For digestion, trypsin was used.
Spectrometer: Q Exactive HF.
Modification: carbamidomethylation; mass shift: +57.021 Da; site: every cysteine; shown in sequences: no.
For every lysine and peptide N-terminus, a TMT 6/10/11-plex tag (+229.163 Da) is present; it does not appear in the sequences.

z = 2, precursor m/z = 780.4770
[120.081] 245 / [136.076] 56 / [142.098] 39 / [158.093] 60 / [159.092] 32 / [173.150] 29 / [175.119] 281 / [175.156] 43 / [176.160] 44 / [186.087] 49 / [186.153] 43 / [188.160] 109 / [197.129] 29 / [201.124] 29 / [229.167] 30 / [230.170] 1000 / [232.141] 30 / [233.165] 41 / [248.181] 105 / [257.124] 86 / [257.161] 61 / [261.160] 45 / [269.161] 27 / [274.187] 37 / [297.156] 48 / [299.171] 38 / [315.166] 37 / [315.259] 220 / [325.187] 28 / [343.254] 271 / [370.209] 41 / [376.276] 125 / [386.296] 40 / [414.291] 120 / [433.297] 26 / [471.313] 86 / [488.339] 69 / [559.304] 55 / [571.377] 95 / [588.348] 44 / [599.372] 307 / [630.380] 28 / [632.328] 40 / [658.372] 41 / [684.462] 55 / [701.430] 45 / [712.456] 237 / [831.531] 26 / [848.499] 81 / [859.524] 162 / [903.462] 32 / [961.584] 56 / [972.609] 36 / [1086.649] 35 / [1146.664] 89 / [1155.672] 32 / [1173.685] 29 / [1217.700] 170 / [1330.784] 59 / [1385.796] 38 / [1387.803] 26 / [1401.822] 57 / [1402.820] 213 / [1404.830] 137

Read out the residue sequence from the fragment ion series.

The neutral mass of the precursor (m/z 780.4770, 2+) is 1558.939 Da.

y-ion series, C-terminus onward, starting at 19.018 (water plus a proton):
y1 175.119: +156.101 = R
y2 274.187: +99.068 = V
y? 588.348: +314.161 = residues left unassigned
y? 701.430: +113.082 = L/I
y? 848.499: +147.069 = F
y? 961.584: +113.085 = L/I
y? 1146.664: +185.080 = a gap that may be A + N, or G + Q (this step gives no order)
y? 1217.700: +71.036 = A
Final y -> MH+: 342.25 = L/I with the terminal +229.16

Start at 1.007 (a proton) and follow the b series from the N-terminus:
b1 343.254: +342.247 = L/I with the terminal +229.16
b2 414.291: +71.037 = A
b3 471.313: +57.022 = G
b4 599.372: +128.059 = Q
b5 712.456: +113.084 = L/I
b6 859.524: +147.068 = F
b7 972.609: +113.085 = L/I
b? 1086.649: +114.040 = tentatively N, or G + G
b? 1173.685: +87.036 = S
MH+ - H2O - last b ion: 368.25 = residues left unassigned

Joining the ladders at b 1173.685 and y 274.187: 113.08 = L/I

These steps get as far as LAGQLFL<gap 114.040>SLVR, leaving the gaps open. Mass does not tell L from I, so L stands for either.

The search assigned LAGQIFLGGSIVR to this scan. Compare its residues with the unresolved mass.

Gap 114.040 -> GG (114.043)
The peptide's calculated mass is 1558.940 Da.

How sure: firm, 99%
Fragment ions: 120.08 -> imm(F), 158.09 -> y1-NH3, 175.12 -> y1, 186.09 -> int GQ, 201.12 -> int SI, 230.17 -> tag ion, 233.17 -> int IF-CO, 257.12 -> int AGQ, 257.16 -> y2-NH3, 261.16 -> int IF, 274.19 -> y2, 299.17 -> int GQI, 315.17 -> int LGGS, 315.26 -> a1, 343.25 -> b1, 370.21 -> int AGQI, 386.30 -> a2, 414.29 -> b2, 471.31 -> b3, 571.38 -> a4, 588.35 -> y6, 599.37 -> b4, 684.46 -> a5, 701.43 -> y7, 712.46 -> b5, 831.53 -> a6, 848.50 -> y8, 859.52 -> b6, 961.58 -> y9, 972.61 -> b7, 1086.65 -> b9, 1146.66 -> y11, 1155.67 -> b10-H2O, 1173.69 -> b10, 1217.70 -> y12